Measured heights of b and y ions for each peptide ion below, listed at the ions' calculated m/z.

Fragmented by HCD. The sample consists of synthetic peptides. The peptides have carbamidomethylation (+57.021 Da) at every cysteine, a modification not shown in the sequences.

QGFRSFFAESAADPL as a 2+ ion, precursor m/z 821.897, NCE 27
229.155 100 y2
344.182 14 y3
471.235 1 b8++
535.756 4 b9++
579.272 6 b10++
614.791 2 b11++
707.823 4 b13++
723.357 2 b6
756.349 1 b14++
870.426 4 b7
941.463 5 b8
1070.505 9 b9
1157.537 3 b10
1228.575 5 b11
1299.612 14 b12
1414.639 59 b13

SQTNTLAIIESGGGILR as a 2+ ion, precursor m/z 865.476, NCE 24
175.119 7 y1
216.098 23 b2
288.203 5 y2
317.146 11 b3
431.188 5 b4
458.309 5 y4
515.330 6 y5
532.236 11 b5
572.352 19 y6
645.320 18 b6
659.383 31 y7
716.357 16 b7
757.930 6 y15++
788.426 58 y8
829.441 22 b8
901.510 100 y9
942.525 9 b9
1014.594 69 y10
1071.568 5 b10
1085.631 93 y11
1158.600 3 b11
1198.715 28 y12
1299.763 14 y13
1413.806 11 y14
1514.854 15 y15

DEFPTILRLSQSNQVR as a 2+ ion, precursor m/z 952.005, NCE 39
175.119 76 y1
245.077 100 b2
274.187 8 y2
392.145 20 b3
402.246 7 y3
489.198 3 b4
516.289 6 y4
544.302 5 y9++
600.844 5 y10++
603.321 13 y5
657.386 7 y11++
703.330 4 b6
731.379 15 y6
756.436 24 y13++
818.411 40 y7
829.970 71 y14++
894.492 88 y15++
931.496 52 y8
972.515 8 b8
1387.722 3 b12
1501.765 8 b13
1629.823 6 b14

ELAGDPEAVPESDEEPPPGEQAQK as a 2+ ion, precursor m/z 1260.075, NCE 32
243.134 5 b2
275.171 1 y2
314.171 2 b3
346.208 3 y3
474.267 4 y4
486.219 8 b5
583.272 2 b6
603.310 2 y5
660.331 2 y6
712.315 5 b7
757.384 13 y7
783.352 17 b8
819.368 4 y15++
854.437 25 y8
882.420 29 b9
951.489 100 y9
1017.469 3 y19++
1080.532 3 y10
1209.575 4 y11
1324.602 2 y12
1411.634 4 y13
1540.676 1 y14
1637.729 42 y15
1736.797 2 y16

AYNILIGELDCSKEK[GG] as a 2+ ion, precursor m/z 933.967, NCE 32
235.108 20 b2
261.156 9 y1
349.151 95 b3
390.198 4 y2
462.235 55 b4
518.293 18 y3
575.319 26 b5
605.325 18 y4
688.403 5 b6
765.356 23 y5
880.383 23 y6
993.467 22 y7
1122.510 15 y8
1179.531 100 y9
1292.615 52 y10
1405.699 28 y11
1518.783 3 y12

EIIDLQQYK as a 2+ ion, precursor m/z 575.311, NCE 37
147.113 31 y1
243.134 64 b2
310.176 57 y2
340.192 2 y5++
438.235 49 y3
454.248 4 y7++
471.245 5 b4
566.293 28 y4
679.377 60 y5
794.404 100 y6
907.488 48 y7

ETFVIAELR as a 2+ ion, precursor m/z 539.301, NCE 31
175.119 9 y1
231.098 10 b2
288.203 18 y2
301.187 3 y5++
378.166 10 b3
417.246 11 y3
424.255 1 y7++
477.234 5 b4
488.283 62 y4
601.367 100 y5
700.435 36 y6
847.504 28 y7
948.551 2 y8

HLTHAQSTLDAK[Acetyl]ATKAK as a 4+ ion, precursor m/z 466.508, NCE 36
147.113 29 y1
218.150 36 y2
230.150 27 y6+++
245.132 35 b4++
251.150 29 b2
259.668 5 y5++
344.680 77 b6++
344.721 12 y6++
346.245 27 y3
352.198 7 b3
380.240 5 y7++
388.196 26 b7++
437.753 5 y8++
438.720 20 b8++
447.293 49 y4
489.257 20 b4
518.330 100 y5
552.775 94 b10++
560.294 27 b5
588.294 20 b11++
688.435 7 y6
759.472 7 y7
874.499 15 y8

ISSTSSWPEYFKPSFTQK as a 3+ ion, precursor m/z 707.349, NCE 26
147.113 4 y1
201.123 47 b2
354.190 1 y6++
376.219 4 y3
389.203 1 b4
418.237 1 y7++
573.303 3 y9++
686.351 60 y11++
707.372 77 y6
779.390 27 y12++
822.906 29 y13++
835.467 6 y7
866.422 49 y14++
916.946 30 y15++
960.462 100 y16++
982.536 6 y8
987.468 3 b17++
1003.978 82 y17++
1145.599 4 y9
1371.694 28 y11

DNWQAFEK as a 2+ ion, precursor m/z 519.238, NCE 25
147.113 22 y1
230.077 50 b2
276.155 18 y2
404.703 30 y6++
416.156 18 b3
423.224 28 y3
461.725 5 y7++
494.261 76 y4
544.215 3 b4
615.252 5 b5
622.320 61 y5
762.321 1 b6
808.399 100 y6
891.363 2 b7

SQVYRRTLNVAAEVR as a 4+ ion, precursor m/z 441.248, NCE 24
175.119 3 y1
216.098 2 b2
237.637 4 y4++
273.156 3 y5++
274.187 16 y2
373.540 8 b9+++
403.230 19 y3
406.563 1 b10+++
474.267 78 y4
502.785 2 b8++
516.299 12 y13+++
545.304 16 y5
558.985 3 y14+++
559.807 93 b9++
609.341 100 b10++
644.860 19 b11++
680.378 4 b12++

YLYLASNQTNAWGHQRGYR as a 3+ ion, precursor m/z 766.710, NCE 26
175.119 4 y1
277.155 36 b2
395.204 2 y3
440.218 23 b3
553.302 2 b4
565.784 3 y9++
673.329 8 y11++
737.358 8 y12++
794.380 12 y13++
837.896 52 y14++
873.414 97 y15++
929.956 63 y16++
1011.488 100 y17++
1068.030 5 y18++